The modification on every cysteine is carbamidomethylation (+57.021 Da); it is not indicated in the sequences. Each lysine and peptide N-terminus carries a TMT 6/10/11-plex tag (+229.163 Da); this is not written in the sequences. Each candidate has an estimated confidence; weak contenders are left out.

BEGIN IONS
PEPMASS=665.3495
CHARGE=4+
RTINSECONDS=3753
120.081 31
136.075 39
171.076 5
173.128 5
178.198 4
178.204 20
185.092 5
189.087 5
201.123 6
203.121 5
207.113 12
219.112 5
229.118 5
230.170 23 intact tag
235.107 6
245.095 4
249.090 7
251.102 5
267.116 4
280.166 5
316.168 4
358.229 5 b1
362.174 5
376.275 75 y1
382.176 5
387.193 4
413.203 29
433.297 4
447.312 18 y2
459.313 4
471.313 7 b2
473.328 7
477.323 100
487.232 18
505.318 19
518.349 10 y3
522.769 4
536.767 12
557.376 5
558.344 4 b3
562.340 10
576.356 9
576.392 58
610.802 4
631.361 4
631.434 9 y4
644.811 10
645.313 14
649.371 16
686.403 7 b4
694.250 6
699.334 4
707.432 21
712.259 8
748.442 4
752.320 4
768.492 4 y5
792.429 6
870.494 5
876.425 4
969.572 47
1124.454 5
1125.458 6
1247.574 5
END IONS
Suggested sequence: QISQM(ox)ADDTVAELDQHLAAK
How sure: 0.90
Alternatives: none in contention
Mods: oxidation on M5; Elemental formula: C107[13C]8H190N28[15N]2O39S; Monoisotopic mass: 2657.3736 Da; Mass error: -1.8 ppm; Share of listed intensity explained: 20%; Measured neutral mass: 2657.369 Da

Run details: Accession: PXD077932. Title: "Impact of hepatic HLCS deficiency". Sample: Mus musculus. The sample: run type: fraction series; material: liver; genotype: Hlcs floxed; time: 24 h fasted; tmt mix: eGFP-injected control and iCre-injected Hlcs liver knockout; fraction: 16. Enzymatic digestion was performed using trypsin. Which instrument and fragmentation? Orbitrap Fusion Lumos and HCD.